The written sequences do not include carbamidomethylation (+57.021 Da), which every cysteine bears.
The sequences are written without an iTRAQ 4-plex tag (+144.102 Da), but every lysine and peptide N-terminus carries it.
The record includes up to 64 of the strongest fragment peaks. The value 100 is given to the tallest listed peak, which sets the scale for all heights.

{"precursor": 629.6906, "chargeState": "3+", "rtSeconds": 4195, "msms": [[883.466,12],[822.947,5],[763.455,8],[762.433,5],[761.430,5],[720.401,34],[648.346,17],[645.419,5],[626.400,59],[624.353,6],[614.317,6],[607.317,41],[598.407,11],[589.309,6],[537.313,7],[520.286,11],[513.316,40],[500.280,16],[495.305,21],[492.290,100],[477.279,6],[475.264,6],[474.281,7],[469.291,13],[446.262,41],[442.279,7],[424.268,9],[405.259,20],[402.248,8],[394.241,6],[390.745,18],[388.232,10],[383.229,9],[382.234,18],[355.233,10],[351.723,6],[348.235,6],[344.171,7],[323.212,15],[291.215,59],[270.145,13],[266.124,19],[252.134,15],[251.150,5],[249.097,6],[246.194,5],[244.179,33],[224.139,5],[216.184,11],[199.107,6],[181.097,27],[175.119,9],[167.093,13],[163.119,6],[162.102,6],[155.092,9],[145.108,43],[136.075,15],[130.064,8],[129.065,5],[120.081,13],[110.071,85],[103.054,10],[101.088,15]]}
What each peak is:
  291.215 y1 +K
  405.259 y2 +N
  492.290 y3 +S
  607.317 y4 +D
  720.401 y5 +L
  883.466 y6 +Y
  244.179 b1 +V
  442.279 b3 +PT
  513.316 b4 +A
  626.400 b5 +I
  763.455 b6 +H
  382.234 b6^2
  446.262 b7^2 +Q
  388.232 y2-NH3
  474.281 y3-H2O
  475.264 y3-NH3
  589.309 y4-H2O
  424.268 b3-H2O
  495.305 b4-H2O
  216.184 a1
  598.407 a5
  181.097 internal PT-H2O
  199.107 internal PT
  251.150 internal IH
  252.134 internal PTA-H2O
  266.124 internal HQ
  270.145 internal PTA
  383.229 internal PTAI
  520.286 internal PTAIH
  648.346 internal PTAIHQ
  110.071 Imm-H
  136.075 Imm-Y
  145.108 whole tag
Candidates:
  VPTAIHQLYLDSNK, 0.99
Molecular formula: C80[13C]6H139N21[15N]2O24
Calculated monoisotopic mass: 1886.0505 Da
Precursor error: -0.3 ppm
Cleavages seen: 12 of 13
Taxon: Homo sapiens
Neutral mass: 1886.050 Da
Order taken from the database: P2-T3

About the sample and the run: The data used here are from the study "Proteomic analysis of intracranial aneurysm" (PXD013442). organism=Homo sapiens. Sample details: material: brain vessel tissue; groups in itraq mix: control and three intracranial aneurysm subgroups (pooled). Proteolysis was carried out with trypsin. The measurements used LTQ Orbitrap as the mass spectrometer and HCD for fragmentation.